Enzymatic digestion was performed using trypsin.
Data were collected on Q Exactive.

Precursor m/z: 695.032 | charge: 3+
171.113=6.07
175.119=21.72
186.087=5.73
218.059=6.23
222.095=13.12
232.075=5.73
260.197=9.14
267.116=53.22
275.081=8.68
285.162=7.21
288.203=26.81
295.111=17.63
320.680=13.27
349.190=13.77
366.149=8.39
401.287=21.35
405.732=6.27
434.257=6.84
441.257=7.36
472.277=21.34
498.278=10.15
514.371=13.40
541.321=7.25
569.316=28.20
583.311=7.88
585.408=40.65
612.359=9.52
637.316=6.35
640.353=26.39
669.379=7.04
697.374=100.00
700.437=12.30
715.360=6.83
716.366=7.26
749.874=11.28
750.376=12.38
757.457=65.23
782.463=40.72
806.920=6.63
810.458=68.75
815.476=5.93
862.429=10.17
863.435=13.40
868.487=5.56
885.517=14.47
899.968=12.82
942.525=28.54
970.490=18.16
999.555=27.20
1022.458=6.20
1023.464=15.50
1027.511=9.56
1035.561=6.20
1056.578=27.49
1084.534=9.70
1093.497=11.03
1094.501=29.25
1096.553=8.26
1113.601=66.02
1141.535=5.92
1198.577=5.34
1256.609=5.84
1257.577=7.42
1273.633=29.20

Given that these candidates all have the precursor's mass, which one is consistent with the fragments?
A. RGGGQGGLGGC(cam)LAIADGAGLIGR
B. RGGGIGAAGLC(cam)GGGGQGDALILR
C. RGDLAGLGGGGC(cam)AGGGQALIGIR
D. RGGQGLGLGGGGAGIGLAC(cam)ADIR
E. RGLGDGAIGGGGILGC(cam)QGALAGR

Option B, RGGGIGAAGLC(cam)GGGGQGDALILR. In terms of matched b and y ions, the counts are 3 for A, 27 for B, 2 for C, 4 for D and 1 for E.

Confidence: 0.99
Marked peaks:
697.374  b9
810.458  b10
1113.601  y12
757.457  y7
782.463  a10
585.408  y5
1273.633  y13
569.316  b7
1056.578  y11
999.555  y10
288.203  y2
640.353  b8
175.119  y1
401.287  y3
970.490  b11
885.517  y8
349.190  b9++
514.371  y4
320.680  b8++
700.437  y6
498.278  b6
1084.534  b13
1027.511  b12
612.359  a8
275.081  int. C(cam)GG
441.257  b5
541.321  a7
285.162  b7++
669.379  a9
434.257  y8-H2O++
637.316  y13++
405.732  b10++
218.059  int. C(cam)G
171.113  int. GI
1256.609  y13-NH3
186.087  int. GQ
868.487  y8-NH3
1198.577  b15
Apparently also in the isolation window: MYAC(cam)FDQPDLK [z=2] - y2 260.197, b2 295.111, b3 366.149, y4 472.277, y6 715.360, y7 862.429, y8 1022.458, y9 1093.497